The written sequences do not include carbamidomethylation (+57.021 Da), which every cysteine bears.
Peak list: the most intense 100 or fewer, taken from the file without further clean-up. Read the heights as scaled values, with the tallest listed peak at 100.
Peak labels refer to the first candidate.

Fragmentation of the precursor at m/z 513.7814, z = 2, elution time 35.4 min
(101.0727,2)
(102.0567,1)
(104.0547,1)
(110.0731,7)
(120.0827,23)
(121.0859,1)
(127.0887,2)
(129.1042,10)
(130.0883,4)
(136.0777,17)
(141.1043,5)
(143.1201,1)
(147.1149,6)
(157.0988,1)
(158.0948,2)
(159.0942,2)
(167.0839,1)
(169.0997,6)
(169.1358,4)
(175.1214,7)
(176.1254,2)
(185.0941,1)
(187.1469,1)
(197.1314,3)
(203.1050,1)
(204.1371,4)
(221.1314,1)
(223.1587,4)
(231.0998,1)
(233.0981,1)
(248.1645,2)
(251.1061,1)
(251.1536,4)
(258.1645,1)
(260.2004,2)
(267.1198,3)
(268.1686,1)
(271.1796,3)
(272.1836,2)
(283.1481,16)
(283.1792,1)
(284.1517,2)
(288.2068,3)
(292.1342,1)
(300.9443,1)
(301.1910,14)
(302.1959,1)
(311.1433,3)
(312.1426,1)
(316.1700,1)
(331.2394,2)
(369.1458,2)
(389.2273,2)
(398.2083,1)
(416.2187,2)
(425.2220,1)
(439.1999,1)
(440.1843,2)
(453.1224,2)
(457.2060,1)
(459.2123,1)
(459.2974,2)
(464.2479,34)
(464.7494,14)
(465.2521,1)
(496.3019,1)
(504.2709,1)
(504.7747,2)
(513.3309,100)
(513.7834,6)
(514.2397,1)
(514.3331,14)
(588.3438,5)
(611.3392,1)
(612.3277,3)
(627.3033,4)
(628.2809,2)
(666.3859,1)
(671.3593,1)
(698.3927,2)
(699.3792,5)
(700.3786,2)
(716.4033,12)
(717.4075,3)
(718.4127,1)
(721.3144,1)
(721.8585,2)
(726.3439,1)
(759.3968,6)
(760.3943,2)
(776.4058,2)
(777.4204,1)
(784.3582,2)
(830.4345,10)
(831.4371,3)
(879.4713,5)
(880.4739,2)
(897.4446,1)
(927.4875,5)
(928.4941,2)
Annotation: 147.1149 y1 +K; 204.1371 y2 +G; 416.2187 y4 +PN(deam); 776.4058 y7 +VFN; 251.1536 b2 +HL; 611.3392 b5 +VFN; 129.1042 y1-H2O; 130.0883 y1-NH3; 398.2083 y4-H2O; 223.1587 a2; 504.7747 prec-H2O++; 110.0731 imm. H; 120.0827 imm. F; 121.0859 imm. F iso1
Top candidate: HLVFNPN(deam)GK, tentative; or HLVFN(deam)PNGK, doubtful; or HLVFNN(deam)PGK, doubtful
Precursor neutral mass: 1025.548 Da

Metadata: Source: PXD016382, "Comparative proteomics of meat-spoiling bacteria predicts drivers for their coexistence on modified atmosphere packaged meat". Recorded for this sample: material: bacterial cells; medium: meat simulation medium; time: exponential growth phase. Digest: trypsin. Fragmentation by HCD; spectra measured on Q Exactive HF-X.